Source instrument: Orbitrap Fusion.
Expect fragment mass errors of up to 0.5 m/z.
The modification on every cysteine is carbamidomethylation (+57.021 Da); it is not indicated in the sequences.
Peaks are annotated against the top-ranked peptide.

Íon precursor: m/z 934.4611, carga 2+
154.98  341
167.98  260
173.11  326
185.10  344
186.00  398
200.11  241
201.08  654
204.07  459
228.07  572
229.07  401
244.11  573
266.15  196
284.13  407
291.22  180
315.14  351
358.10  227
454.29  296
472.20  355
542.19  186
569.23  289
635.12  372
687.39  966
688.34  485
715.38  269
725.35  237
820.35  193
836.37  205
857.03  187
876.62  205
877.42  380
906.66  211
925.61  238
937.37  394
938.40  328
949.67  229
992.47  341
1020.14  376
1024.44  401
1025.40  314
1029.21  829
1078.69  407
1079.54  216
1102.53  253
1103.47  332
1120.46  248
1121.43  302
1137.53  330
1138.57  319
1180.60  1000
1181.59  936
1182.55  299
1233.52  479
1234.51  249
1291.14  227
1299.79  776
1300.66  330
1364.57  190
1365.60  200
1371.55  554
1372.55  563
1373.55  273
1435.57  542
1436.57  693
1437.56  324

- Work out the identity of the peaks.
  y1 154.98
y2 291.22
y3 454.29
y4 569.23
y6 820.35
y7 877.42
y8 992.47
y9 1120.46
y10 1233.52
b3 358.10
b4 472.20
b5 635.12
y9-18 1102.53
a2 201.08
prec-18^2 925.61
y10 13C 1234.51

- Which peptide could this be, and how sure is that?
  1. DIENYIQDGK(+8.01)DDYK(+8.01)K(+8.01)	near certain